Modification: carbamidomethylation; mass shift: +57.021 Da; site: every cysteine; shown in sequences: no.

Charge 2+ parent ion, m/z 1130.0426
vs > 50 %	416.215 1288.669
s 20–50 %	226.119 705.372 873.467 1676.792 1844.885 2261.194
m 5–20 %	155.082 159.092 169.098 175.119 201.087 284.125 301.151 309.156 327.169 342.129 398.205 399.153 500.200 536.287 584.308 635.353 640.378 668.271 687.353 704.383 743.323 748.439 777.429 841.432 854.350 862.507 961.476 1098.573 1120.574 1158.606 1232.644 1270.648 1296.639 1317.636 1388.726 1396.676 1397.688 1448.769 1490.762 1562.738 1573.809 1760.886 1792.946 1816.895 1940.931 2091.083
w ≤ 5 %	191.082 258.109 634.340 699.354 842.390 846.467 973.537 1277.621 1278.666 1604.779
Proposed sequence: GPEDTWWVPAHLGGTAPAPGATA (99%)
Modifications: none | Elemental formula: C103H147N27O31 | Theoretical neutral mass: 2258.0756 Da | Precursor error: -2.2 ppm | Organism: Streptomyces rimosus | Measured neutral mass: 2258.071 Da
Annotation:
ion	m/z
y5	416.215
y15	1288.669
int(APG)	226.119
y7	584.308
int(GTAP)	327.169
y5-H2O	398.205
y17	1573.809
b2	155.082
b4	399.153
immonium W	159.092
int(PED)	342.129
y13	1120.574
b5	500.200
b6-H2O	668.271
y4-H2O	301.151
b3	284.125
y15-H2O	1270.648
b19	1940.931
b7-H2O	854.350

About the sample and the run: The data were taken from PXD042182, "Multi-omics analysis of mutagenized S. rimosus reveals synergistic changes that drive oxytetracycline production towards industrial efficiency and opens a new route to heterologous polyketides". Biological source: Streptomyces rimosus subsp. rimosus. The digest was prepared with trypsin. Spectrometer: Q Exactive HF. Fragment peaks have been charge-reduced to 1+ wherever their charge could be determined.